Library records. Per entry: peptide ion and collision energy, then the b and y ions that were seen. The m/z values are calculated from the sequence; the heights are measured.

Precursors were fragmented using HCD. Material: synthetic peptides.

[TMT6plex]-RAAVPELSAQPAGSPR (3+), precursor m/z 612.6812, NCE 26
175.1190	1	y1
272.1717	1	y2
292.6612	21	y6++
314.2106	4	b4++
356.6905	2	y7++
359.2037	1	y3
362.7370	2	b5++
416.2252	4	y4
427.2583	15	b6++
435.7250	1	y9++
483.8003	19	b7++
487.2623	5	y5
492.2671	1	y10++
527.3163	22	b8++
562.8349	26	b9++
584.3151	87	y6
605.3148	6	y12++
626.8642	100	b10++
675.3906	2	b11++
710.9091	3	b12++
712.3737	14	y7
739.4199	2	b13++
782.9359	4	b14++
783.4108	10	y8
853.5093	4	b6
870.4428	12	y9
966.5934	5	b7
983.5269	5	y10
1053.6254	3	b8
1124.6625	6	b9
1209.6222	2	y12
1252.7211	7	b10

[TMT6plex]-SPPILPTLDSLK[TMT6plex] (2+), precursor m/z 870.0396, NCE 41
317.2022	100	b1
376.2757	72	y1
414.2550	8	b2
489.3598	22	y2
501.8053	6	y7++
511.3078	5	b3
576.3918	99	y3
624.3918	50	b4
691.4188	28	y4
711.9421	13	y11++
737.4759	28	b5
804.5028	16	y5
905.5505	12	y6
935.5764	3	b7
1002.6033	99	y7
1115.6874	17	y8
1163.6874	3	b9
1228.7714	4	y9
1250.7194	2	b10
1325.8242	8	y10
1422.8770	10	y11

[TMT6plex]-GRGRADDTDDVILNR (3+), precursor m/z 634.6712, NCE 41
175.1190	97	y1
289.1619	12	y2
307.7029	8	y5++
328.7113	10	b4++
364.2299	8	b5++
402.2459	10	y3
421.7433	58	b6++
479.2568	40	b7++
515.3300	15	y4
587.2941	34	b9++
614.3984	54	y5
644.8076	100	b10++
694.3418	21	b11++
729.4254	42	y6
750.8839	19	b12++
844.4523	12	y7
945.5000	32	y8
1060.5270	18	y9

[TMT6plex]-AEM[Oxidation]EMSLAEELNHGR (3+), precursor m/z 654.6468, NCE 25
175.1190	9	y1
185.1033	3	y3++
232.1404	18	y2
242.1248	6	y4++
298.6668	9	y5++
301.2073	3	b1
363.1881	15	y6++
369.1993	21	y3
427.7094	18	y7++
430.2499	6	b2
463.2279	47	y8++
483.2422	41	y4
519.7700	26	y9++
563.2860	21	y10++
577.2853	12	b3
596.3263	41	y5
628.8062	9	y11++
706.3279	79	b4
725.3689	50	y6
837.3684	32	b5
854.4115	85	y7
865.9000	9	b13++
894.4107	6	b14++
924.4005	62	b6
925.4486	100	y8
1037.4845	26	b7
1038.5327	26	y9
1108.5216	18	b8
1125.5647	29	y10
1237.5642	6	b9
1366.6068	6	b10

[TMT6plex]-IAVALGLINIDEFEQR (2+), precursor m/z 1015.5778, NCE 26
175.1190	18	y1
303.1775	51	y2
343.2543	70	b1
414.2914	58	b2
432.2201	8	y3
513.3598	94	b3
579.2885	23	y4
584.3969	72	b4
697.4810	100	b5
708.3311	74	y5
754.5024	29	b6
823.3581	18	y6
867.5865	44	b7
936.4421	8	y7
980.6706	36	b8
1050.4851	33	y8
1094.7135	9	b9
1163.5691	20	y9
1207.7976	9	b10
1276.6532	8	y10
1322.8245	21	b11
1333.6747	27	y11
1446.7587	9	y12
1451.8671	6	b12
1517.7958	12	y13
1616.8643	4	y14
1687.9014	4	y15

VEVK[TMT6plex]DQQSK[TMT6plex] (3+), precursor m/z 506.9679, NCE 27
229.1183	60	b2
328.1867	11	b3
343.2259	17	b4++
376.2757	31	y1
400.7394	9	b5++
463.3078	100	y2
464.7687	31	b6++
528.7980	20	b7++
591.3663	71	y3
596.3585	49	y6++
645.8927	43	y7++
685.4446	14	b4
834.4518	17	y5
928.5301	11	b6

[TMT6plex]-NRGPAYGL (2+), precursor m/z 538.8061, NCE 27
132.1019	14	y1
189.1234	58	y2
327.6979	6	b4++
344.2131	11	b1
352.1867	37	y3
363.2164	44	b5++
444.7481	100	b6++
473.2588	73	b7++
500.3142	28	b2
520.2766	16	y5
557.3357	15	b3
577.2980	20	y6
725.4256	9	b5
733.3992	4	y7
888.4889	7	b6

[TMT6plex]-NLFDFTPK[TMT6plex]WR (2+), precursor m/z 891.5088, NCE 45
175.1190	30	y1
344.2131	100	b1
361.1983	9	y2
457.2972	27	b2
604.3656	10	b3
719.3926	53	b4
815.5089	21	y4
866.4610	8	b5
916.5566	5	y5
967.5087	7	b6
1063.6250	28	y6
1178.6520	7	y7

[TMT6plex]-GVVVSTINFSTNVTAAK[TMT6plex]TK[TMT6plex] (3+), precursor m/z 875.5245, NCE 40
287.1917	30	b1
376.2757	76	y1
386.2601	71	b2
453.3128	9	y4++
477.3234	35	y2
485.3285	100	b3
488.8314	7	y5++
539.3552	18	y6++
584.3969	70	b4
588.8895	6	y7++
645.9109	5	y8++
671.4290	54	b5
696.4348	5	y9++
739.9507	5	y10++
772.4766	77	b6
870.5065	6	y12++
885.5607	32	b7
905.6184	28	y4
976.6555	27	y5
999.6036	51	b8
1077.7032	47	y6
1146.6720	9	b9
1176.7716	14	y7
1233.7041	13	b10
1290.8146	11	y8
1391.8622	12	y9
1478.8943	10	y10

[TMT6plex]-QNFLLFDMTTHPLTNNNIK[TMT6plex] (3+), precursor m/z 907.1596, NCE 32
120.0811	7	imm F
358.2288	7	b1
376.2757	51	y1
489.3598	8	y2
571.8402	38	y8++
603.4027	9	y3
619.3401	9	b3
640.3696	12	y9++
690.8935	5	y10++
717.4457	8	y4
732.4242	21	b4
741.4173	5	y11++
789.4028	18	b11++
806.9376	12	y12++
831.4886	17	y5
845.5082	21	b5
864.4510	7	y13++
894.4713	9	b13++
932.5363	24	y6
992.5767	16	b6
1002.0165	5	b15++
1045.6204	10	y7
1107.6036	30	b7
1124.6035	5	y17++
1142.6731	100	y8
1238.6440	10	b8
1279.7321	4	y9
1339.6918	12	b9
1440.7395	19	b10
1577.7983	5	b11

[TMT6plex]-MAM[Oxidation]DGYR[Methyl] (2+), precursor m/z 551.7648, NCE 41
189.1346	49	y1
352.1979	2	y2
361.2107	26	b1
409.2194	100	y3
432.2478	22	b2
524.2463	11	y4
694.3101	4	b4
751.3316	5	b5
914.3950	1	b6

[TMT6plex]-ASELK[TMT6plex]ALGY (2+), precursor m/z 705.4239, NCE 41
239.1026	2	y2
301.2073	35	b1
388.2393	21	b2
494.3156	60	b5++
517.2819	100	b3
529.8342	48	b6++
586.3762	16	b7++
614.8869	8	b8++
630.3660	56	b4
780.4817	21	y5
893.5658	15	y6
987.6239	8	b5
1022.6083	3	y7
1109.6404	11	y8

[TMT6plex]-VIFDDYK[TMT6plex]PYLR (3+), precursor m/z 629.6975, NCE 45
175.1190	99	y1
288.2030	11	y2
329.2386	100	b1
442.3227	51	b2
451.2664	4	y3
453.2921	2	y5++
534.8238	26	y6++
548.3191	54	y4
589.3911	15	b3
592.3373	10	y7++
649.8508	2	y8++
670.3867	16	b7++
704.4180	31	b4
718.9131	1	b8++
723.3849	9	y9++
779.9270	4	y10++
819.4450	63	b5
856.9868	1	b10++
905.5770	4	y5
982.5083	10	b6
1068.6404	13	y6
1183.6672	10	y7
1298.6942	5	y8
1445.7626	6	y9
1558.8467	4	y10

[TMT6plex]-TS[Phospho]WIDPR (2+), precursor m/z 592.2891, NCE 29
175.1190	5	y1
272.1717	100	y2
331.2179	1	b1
498.2162	1	b2
912.4066	23	b5